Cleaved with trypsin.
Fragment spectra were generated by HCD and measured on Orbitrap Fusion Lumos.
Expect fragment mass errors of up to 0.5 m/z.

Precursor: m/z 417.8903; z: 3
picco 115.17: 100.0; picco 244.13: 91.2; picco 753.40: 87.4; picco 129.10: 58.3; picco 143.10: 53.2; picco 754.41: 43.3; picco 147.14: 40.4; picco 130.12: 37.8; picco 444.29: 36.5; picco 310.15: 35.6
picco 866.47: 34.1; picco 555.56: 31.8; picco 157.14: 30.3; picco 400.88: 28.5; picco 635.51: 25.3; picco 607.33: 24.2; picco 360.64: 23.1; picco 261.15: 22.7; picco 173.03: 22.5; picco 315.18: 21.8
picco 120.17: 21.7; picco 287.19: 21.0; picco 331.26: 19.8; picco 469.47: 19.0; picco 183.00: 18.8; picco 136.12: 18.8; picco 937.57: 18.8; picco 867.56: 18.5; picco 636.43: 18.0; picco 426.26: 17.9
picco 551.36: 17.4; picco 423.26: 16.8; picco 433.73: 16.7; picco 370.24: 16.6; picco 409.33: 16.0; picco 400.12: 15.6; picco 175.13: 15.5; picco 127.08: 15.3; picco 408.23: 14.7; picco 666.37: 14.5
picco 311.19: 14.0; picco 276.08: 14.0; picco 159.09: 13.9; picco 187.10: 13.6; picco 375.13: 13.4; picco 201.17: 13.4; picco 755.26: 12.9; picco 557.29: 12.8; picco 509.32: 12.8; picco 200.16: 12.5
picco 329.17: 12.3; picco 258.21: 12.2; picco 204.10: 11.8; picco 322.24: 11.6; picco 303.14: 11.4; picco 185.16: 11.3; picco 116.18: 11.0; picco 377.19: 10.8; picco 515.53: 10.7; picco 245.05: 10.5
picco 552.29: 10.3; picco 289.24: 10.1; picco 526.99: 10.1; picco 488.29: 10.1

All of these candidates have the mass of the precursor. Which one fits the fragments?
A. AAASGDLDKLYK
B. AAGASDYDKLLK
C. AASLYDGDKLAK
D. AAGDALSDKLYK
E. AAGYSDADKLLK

AAGDALSDKLYK, choice D. Tally of matched b and y ions: 8 for A, 8 for B, 5 for C, 17 for D and 8 for E.

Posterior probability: 0.99
Matched peaks:
147.14: y1
310.15: y2
423.26: y3
551.36: y4
666.37: y5
753.40: y6
377.19: y6^2
866.47: y7
433.73: y7^2
937.57: y8
469.47: y8^2
526.99: y9^2
555.56: y10^2
143.10: b2
200.16: b3
315.18: b4
129.10: y1-H2O
115.17: a2
136.12: immonium Y
754.41: y6 iso1
867.56: y7 iso1